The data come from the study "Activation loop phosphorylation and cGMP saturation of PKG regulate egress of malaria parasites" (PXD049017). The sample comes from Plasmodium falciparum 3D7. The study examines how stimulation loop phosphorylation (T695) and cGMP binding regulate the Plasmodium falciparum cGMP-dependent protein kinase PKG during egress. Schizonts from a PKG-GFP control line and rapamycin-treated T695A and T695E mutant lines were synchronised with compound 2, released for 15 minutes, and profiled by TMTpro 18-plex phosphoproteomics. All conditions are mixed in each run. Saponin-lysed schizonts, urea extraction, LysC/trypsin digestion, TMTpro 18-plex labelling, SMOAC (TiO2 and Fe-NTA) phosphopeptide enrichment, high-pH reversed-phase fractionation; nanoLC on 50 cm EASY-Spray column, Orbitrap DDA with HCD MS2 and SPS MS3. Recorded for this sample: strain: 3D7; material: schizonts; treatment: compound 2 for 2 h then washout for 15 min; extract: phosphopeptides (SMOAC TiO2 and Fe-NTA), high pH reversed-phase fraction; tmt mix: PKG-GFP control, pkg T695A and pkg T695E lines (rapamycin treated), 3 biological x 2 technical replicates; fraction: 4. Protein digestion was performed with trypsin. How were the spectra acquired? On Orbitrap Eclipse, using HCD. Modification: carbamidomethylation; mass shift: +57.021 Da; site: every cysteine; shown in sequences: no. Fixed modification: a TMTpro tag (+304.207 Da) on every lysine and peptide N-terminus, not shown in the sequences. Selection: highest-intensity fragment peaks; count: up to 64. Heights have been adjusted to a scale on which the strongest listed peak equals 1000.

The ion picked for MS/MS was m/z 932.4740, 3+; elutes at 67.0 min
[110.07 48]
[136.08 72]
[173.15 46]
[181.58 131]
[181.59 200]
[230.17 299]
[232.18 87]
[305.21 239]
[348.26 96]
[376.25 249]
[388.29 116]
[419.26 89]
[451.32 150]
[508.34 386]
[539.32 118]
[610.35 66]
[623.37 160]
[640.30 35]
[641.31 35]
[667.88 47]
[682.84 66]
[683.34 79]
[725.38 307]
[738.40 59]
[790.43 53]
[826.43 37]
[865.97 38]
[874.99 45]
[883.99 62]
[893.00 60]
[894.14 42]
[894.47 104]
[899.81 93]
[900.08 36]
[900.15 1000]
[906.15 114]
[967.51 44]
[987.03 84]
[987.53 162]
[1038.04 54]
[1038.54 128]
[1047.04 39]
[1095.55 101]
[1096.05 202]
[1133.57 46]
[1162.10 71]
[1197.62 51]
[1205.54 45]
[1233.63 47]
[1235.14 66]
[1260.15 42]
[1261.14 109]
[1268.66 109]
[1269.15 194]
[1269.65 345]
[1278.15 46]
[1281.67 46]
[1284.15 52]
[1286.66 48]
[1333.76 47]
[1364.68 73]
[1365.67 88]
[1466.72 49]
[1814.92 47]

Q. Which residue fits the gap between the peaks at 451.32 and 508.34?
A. The interval measures 57.02 and matches glycine (G), residue mass 57.02.

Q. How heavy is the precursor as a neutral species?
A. The value is 2794.400 Da, the product of (m/z − 1.00728) and 3.

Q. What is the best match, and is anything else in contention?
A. AYADIES[Phospho]RGDYKDDGK
Certainty: confident, 99%
Competing matches: nothing close

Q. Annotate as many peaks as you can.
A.
136.08 immonium Y
305.21 tag ion
348.26 a1
376.25 b1
451.32 y1
508.34 y2
539.32 b2
610.35 b3
623.37 y3
682.84 b10-H3PO4++
683.34 b10-H3PO4++ M+1
725.38 b4
738.40 y4
826.43 int DYKD
865.97 y10-H3PO4++
899.81 p-H3PO4+++
967.51 b6
987.03 y12-H3PO4++
987.53 y12-H3PO4++ M+1
1038.04 b13-H3PO4++
1038.54 b13-H3PO4++ M+1
1095.55 b14-H3PO4++
1096.05 b14-H3PO4++ M+1
1333.76 y6
1364.68 b10-H3PO4
1365.67 b10-H3PO4 M+1

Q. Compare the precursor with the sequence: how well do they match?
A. Theoretical m/z 932.4738; mass error +0.2 ppm.

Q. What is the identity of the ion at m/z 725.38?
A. The ion at m/z 725.38 is b4, corresponding to the first 4 residues (AYAD), charge 1+.